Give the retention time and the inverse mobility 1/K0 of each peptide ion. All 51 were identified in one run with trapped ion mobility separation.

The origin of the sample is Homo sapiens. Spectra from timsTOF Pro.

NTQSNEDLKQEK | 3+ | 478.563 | 2.8 min | 0.783
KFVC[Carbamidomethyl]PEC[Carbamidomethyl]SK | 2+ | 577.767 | 17.4 min | 0.883
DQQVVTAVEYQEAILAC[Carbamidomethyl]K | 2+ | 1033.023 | 74.2 min | 1.204
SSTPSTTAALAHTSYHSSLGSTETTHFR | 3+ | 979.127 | 41.4 min | 1.212
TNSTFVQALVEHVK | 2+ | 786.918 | 63.6 min | 1.114
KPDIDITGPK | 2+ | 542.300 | 30.8 min | 0.897
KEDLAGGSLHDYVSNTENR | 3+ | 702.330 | 38.8 min | 0.907
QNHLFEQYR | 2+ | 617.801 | 30.1 min | 0.918
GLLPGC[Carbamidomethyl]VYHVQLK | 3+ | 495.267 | 59.1 min | 0.829
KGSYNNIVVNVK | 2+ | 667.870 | 33.1 min | 0.983
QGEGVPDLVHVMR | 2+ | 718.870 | 54.8 min | 1.019
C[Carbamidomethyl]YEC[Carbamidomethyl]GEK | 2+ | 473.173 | 0.3 min | 0.807
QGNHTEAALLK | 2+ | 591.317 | 20.7 min | 0.948
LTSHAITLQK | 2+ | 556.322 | 25.9 min | 0.920
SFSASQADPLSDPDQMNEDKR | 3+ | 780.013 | 47.3 min | 0.948
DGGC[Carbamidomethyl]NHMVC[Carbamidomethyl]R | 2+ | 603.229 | 12.4 min | 0.893
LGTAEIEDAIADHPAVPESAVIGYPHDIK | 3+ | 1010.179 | 75.7 min | 1.116
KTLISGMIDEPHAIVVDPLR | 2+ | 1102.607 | 72.5 min | 1.261
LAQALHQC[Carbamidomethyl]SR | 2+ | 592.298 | 15.3 min | 0.910
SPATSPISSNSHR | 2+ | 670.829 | 16.8 min | 0.972
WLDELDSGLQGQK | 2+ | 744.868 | 62.9 min | 1.015
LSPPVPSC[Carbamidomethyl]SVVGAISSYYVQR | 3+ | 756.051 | 82.4 min | 1.035
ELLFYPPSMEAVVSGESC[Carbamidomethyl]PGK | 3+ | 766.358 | 88.8 min | 0.998
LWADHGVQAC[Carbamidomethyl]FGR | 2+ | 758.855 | 47.2 min | 1.050
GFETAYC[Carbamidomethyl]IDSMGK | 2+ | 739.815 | 55.1 min | 1.011
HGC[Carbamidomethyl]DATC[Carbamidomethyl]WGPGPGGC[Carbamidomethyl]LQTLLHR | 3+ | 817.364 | 63.2 min | 0.974
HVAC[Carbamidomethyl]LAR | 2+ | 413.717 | 4.1 min | 0.802
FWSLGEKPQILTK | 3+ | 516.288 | 61.6 min | 0.879
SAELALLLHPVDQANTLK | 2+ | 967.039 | 72.3 min | 1.244
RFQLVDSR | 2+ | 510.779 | 28.8 min | 0.857
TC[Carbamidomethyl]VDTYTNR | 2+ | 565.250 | 23.5 min | 0.905
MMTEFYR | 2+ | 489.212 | 41.9 min | 0.832
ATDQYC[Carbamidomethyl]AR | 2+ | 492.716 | 8.1 min | 0.822
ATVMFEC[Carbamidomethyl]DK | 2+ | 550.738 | 35.8 min | 0.881
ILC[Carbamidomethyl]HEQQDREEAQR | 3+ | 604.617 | 15.7 min | 0.864
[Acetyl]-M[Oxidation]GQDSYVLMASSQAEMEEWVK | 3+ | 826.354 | 75.2 min | 0.940
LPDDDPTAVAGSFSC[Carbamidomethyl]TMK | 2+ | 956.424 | 63.7 min | 1.153
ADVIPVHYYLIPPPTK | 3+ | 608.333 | 70.7 min | 0.830
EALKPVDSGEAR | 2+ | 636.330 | 21.5 min | 0.944
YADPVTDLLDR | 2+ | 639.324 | 70.2 min | 0.949
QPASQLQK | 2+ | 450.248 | 9.1 min | 0.807
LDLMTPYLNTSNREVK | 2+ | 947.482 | 46.1 min | 1.146
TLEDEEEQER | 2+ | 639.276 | 23.4 min | 0.933
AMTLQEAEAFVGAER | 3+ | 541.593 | 72.0 min | 0.835
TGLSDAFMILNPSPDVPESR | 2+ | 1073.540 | 89.2 min | 1.211
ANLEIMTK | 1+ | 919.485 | 36.8 min | 1.106
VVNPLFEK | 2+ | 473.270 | 45.7 min | 0.812
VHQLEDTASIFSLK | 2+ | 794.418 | 60.8 min | 1.084
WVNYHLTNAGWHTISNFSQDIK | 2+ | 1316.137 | 70.3 min | 1.354
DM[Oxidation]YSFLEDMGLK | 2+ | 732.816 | 85.9 min | 0.990
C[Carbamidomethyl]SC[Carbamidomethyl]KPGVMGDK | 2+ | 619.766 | 13.7 min | 0.922